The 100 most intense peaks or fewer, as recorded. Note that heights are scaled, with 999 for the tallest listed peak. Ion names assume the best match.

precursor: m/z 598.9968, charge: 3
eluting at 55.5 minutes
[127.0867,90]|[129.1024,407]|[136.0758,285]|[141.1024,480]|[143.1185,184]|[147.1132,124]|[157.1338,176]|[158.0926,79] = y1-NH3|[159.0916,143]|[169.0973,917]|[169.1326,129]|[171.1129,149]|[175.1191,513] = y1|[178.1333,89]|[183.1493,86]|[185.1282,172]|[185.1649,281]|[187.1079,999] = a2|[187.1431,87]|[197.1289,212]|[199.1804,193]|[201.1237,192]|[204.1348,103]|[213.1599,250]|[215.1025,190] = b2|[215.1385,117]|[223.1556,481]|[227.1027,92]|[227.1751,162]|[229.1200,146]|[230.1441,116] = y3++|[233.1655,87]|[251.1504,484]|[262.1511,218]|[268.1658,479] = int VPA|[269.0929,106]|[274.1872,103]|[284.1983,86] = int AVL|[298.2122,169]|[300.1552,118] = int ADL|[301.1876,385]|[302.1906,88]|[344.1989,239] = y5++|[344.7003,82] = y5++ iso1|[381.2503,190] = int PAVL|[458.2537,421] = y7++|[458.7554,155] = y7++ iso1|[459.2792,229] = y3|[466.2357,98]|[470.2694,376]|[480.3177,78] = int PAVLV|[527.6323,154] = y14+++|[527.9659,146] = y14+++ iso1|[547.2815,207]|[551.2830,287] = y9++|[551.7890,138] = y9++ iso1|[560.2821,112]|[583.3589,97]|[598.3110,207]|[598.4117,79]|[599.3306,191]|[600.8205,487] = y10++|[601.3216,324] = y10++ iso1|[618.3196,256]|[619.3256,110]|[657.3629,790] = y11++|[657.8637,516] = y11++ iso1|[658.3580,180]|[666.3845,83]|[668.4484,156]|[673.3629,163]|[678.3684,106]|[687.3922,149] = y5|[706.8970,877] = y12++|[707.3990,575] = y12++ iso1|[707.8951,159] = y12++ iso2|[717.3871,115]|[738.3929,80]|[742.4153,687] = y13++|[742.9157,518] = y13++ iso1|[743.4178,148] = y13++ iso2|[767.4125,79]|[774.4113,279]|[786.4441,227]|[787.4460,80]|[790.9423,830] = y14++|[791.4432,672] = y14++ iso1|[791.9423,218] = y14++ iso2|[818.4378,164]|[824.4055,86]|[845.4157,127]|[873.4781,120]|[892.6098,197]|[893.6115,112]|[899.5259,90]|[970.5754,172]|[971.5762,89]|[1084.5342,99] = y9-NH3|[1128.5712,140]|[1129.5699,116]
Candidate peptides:
* DVPAVLVADLDLDQRR 99%
Mods: none
Calculated mass: 1793.9636 Da
Precursor mass error: +2.8 ppm
Share of listed intensity explained: 49%
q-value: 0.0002
From protein: Beta-ureidopropionase (Beta-alanine synthase) (N-carbamoyl-beta-alanine amidohydrolase) (FRAAL0165, Q0RU99)
Neutral mass: 1793.969 Da

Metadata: This sample is of Frankia alni ACN14a origin. Sample conditions: strain: ACN14a. Proteins were subjected to digestion with trypsin. Run on Q Exactive.